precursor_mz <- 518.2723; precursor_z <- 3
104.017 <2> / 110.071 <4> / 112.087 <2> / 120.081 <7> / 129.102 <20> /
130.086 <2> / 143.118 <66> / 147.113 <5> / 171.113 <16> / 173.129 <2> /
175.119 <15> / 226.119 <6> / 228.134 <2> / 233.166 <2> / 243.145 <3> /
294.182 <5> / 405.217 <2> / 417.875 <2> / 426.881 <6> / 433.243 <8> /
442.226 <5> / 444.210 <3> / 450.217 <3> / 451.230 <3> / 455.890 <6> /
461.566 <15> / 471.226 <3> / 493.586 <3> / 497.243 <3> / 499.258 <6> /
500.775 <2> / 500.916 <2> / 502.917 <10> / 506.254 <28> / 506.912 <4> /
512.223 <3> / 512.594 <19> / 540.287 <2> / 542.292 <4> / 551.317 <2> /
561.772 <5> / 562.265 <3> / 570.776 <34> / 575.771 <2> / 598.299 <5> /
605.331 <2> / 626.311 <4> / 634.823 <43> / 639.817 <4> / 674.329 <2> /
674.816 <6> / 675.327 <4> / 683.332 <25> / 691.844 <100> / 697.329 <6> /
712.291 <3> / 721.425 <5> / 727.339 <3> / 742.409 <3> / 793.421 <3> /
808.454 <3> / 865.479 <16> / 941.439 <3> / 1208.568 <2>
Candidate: GLNKEQREFFER - 90%
PTMs: none
Formula: C68H105N21O21
Cleavages seen: 10 of 11
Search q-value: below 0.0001
Organism: Cellulophaga lytica
Assigned peaks:
104.017 <2> (none) / 110.071 <4> (none) / 112.087 <2> (Imm-R-NH3) / 120.081 <7> (Imm-F) / 129.102 <20> (none) /
130.086 <2> (none) / 143.118 <66> (a2) / 147.113 <5> (none) / 171.113 <16> (b2) / 173.129 <2> (none) /
175.119 <15> (y1) / 226.119 <6> (y3²⁺) / 228.134 <2> (none) / 233.166 <2> (none) / 243.145 <3> (NK internal) /
294.182 <5> (none) / 405.217 <2> (b7-NH3²⁺) / 417.875 <2> (none) / 426.881 <6> (none) / 433.243 <8> (none) /
442.226 <5> (y6²⁺) / 444.210 <3> (none) / 450.217 <3> (none) / 451.230 <3> (y3) / 455.890 <6> (none) /
461.566 <15> (y10³⁺) / 471.226 <3> (none) / 493.586 <3> (none) / 497.243 <3> (none) / 499.258 <6> (y11³⁺) /
500.775 <2> (none) / 500.916 <2> (none) / 502.917 <10> (none) / 506.254 <28> (y7²⁺) / 506.912 <4> (none) /
512.223 <3> (none) / 512.594 <19> (precursor-NH3³⁺) / 540.287 <2> (none) / 542.292 <4> (b5) / 551.317 <2> (none) /
561.772 <5> (y8-H2O²⁺) / 562.265 <3> (y8-NH3²⁺) / 570.776 <34> (y8²⁺) / 575.771 <2> (none) / 598.299 <5> (y4) /
605.331 <2> (none) / 626.311 <4> (y9-NH3²⁺) / 634.823 <43> (y9²⁺) / 639.817 <4> (none) / 674.329 <2> (none) /
674.816 <6> (none) / 675.327 <4> (none) / 683.332 <25> (y10-NH3²⁺) / 691.844 <100> (y10²⁺) / 697.329 <6> (none) /
712.291 <3> (none) / 721.425 <5> (none) / 727.339 <3> (y5) / 742.409 <3> (none) / 793.421 <3> (none) /
808.454 <3> (none) / 865.479 <16> (none) / 941.439 <3> (none) / 1208.568 <2> (none)
Probable second peptide in the scan: GLGSGIKEFK [z=2] - y1 147.113, b3 228.134, y2 294.182, y4 551.317, y6 721.425, b8 742.409, y7 808.454, y8 865.479

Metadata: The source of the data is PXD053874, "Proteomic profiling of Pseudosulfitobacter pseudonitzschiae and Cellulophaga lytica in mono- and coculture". Organisms in this study: Cellulophaga lytica and Pseudosulfitobacter pseudonitzschiae. Experimental condition: material: cells from agar colonies; medium: RMAR agar (1.2% agar). Cleavage enzyme: trypsin. Run on Orbitrap Exploris 480, fragmented with HCD.